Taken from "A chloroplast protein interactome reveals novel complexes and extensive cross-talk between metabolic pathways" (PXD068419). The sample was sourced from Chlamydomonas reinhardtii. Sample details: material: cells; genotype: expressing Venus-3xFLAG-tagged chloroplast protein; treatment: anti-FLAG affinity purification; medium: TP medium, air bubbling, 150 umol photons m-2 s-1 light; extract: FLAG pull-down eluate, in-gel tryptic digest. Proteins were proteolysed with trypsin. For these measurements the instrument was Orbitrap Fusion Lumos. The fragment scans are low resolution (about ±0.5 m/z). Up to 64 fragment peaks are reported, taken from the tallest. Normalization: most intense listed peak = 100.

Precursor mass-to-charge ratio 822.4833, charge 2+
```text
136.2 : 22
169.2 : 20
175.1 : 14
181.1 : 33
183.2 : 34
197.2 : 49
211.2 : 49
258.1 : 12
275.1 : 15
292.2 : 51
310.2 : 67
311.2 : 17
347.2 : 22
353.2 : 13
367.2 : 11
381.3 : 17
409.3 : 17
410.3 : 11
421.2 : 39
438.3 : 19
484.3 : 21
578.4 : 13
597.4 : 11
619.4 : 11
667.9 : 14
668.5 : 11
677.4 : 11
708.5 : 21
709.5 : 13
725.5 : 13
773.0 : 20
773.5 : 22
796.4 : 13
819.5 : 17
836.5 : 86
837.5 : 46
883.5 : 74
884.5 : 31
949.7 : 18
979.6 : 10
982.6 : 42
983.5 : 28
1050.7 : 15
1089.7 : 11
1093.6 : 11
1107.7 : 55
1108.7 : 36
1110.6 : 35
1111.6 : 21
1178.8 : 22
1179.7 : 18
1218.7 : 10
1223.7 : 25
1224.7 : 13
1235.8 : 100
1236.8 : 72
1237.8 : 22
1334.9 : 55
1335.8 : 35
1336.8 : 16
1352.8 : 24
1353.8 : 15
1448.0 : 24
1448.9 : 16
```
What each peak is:
347.2	y3 +EAK
836.5	y7
949.7	y8 +I
1050.7	y9 +T
1107.7	y10 +G
1178.8	y11 +A
1235.8	y12 +G
1334.9	y13 +V
667.9	y13 2+
1448.0	y14 +L
773.0	y15 2+ +P
197.2	b2 +VP
310.2	b3 +L
409.3	b4 +V
819.5	y7-NH3
1089.7	y10-H2O
1218.7	y12-NH3
169.2	a2
381.3	a4
438.3	a5
837.5	y7 isotope
1108.7	y10 isotope
1179.7	y11 isotope
1236.8	y12 isotope
1335.8	y13 isotope
1448.9	y14 isotope
Proposed peptide: VPLVGAGTIPHRVEAK (very strong)
Modified residues: none; Molecular formula: C74H126N22O20; Monoisotopic mass: 1642.9519 Da; Precursor error: +0.1 ppm; Bonds covered: 10 of 15; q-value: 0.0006; Neutral mass: 1642.952 Da